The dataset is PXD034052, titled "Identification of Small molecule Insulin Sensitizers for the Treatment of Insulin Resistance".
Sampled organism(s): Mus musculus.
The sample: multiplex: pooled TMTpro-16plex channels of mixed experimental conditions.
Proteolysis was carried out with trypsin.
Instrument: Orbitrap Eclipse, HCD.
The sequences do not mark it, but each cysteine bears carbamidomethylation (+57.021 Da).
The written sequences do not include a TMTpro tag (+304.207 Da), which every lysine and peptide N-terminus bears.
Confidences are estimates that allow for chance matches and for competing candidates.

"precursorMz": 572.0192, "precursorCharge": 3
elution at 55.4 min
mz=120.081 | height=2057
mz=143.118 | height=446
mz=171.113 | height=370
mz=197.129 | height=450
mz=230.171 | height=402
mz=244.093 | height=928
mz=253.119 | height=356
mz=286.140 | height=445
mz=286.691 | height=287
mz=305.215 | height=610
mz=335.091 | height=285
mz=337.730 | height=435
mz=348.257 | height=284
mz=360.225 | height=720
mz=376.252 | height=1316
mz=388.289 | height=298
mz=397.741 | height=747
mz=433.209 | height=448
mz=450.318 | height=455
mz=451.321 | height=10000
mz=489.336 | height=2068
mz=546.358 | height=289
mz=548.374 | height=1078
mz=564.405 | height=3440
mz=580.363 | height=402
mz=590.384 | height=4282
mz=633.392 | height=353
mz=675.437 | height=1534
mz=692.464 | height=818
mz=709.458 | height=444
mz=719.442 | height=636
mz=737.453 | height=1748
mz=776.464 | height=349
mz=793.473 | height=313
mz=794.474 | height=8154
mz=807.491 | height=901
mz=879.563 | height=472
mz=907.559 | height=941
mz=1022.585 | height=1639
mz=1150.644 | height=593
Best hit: ALTFGLDQLK
Match confidence: likely, 70%
Next best: ALTFGLDQIK, unlikely, 25%
Measured neutral mass: 1713.036 Da
Fragment annotation, taking the likeliest candidate: 120.081: immonium F, 143.118: int GL-CO, 171.113: int GL, 244.093: int DQ, 286.140: int GLD, 305.215: whole tag, 348.257: a1, 376.252: b1, 433.209: int FGLD, 451.321: y1, 489.336: b2, 564.405: y2, 590.384: b3, 675.437: y3-NH3, 692.464: y3, 709.458: a4, 719.442: b4-H2O, 737.453: b4, 776.464: b5-H2O, 794.474: b5, 807.491: y4, 879.563: a6, 907.559: b6, 1022.585: b7, 1150.644: b8